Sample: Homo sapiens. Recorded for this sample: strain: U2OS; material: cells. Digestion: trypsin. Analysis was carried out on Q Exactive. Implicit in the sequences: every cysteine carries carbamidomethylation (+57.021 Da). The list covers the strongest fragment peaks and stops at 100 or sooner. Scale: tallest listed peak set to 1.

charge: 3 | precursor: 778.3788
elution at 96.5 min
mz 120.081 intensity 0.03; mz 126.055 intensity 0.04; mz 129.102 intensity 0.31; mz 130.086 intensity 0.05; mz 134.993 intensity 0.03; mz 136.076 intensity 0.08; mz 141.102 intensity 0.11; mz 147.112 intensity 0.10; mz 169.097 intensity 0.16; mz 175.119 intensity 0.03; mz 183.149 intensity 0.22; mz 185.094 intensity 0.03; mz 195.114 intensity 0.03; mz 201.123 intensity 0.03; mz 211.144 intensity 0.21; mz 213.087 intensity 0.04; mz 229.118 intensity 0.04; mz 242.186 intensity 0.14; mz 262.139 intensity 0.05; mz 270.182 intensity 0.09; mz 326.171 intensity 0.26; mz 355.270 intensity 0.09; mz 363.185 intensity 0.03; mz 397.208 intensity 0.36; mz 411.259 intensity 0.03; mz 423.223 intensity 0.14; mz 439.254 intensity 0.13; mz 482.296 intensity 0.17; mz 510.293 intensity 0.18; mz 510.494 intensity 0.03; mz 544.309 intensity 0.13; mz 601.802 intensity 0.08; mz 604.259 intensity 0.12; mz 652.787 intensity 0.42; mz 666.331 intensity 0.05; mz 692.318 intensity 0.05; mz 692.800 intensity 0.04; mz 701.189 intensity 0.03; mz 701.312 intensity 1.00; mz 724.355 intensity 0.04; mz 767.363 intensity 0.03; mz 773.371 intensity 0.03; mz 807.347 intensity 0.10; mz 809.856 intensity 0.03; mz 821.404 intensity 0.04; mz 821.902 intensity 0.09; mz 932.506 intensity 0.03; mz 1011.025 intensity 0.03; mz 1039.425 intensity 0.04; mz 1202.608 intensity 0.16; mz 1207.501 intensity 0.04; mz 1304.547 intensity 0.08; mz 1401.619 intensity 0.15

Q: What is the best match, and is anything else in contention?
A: APLDIPIPDPPPKDDEMETDK [firm]

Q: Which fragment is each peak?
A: 147.112 y1 +K; 262.139 y2 +D; 363.185 y3 +T; 1207.501 y10; 604.259 y10^2+; 1304.547 y11 +P; 652.787 y11^2+; 1401.619 y12 +P; 701.312 y12^2+; 807.347 y14^2+ +PD; 169.097 b2 +AP; 397.208 b4 +LD; 510.293 b5 +I; 932.506 b9; 129.102 y1-H2O; 130.086 y1-NH3; 692.800 y12-NH3^2+; 141.102 a2; 482.296 a5; 183.149 int(PL-CO); 185.094 int(PD-CO); 195.114 int(PP); 201.123 int(LD-CO); 211.144 int(PL); 213.087 int(PD); 229.118 int(LD); 326.171 int(PLD); 423.223 int(PIPD); 439.254 int(PLDI)

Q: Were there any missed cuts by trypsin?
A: After K13; 1 in total.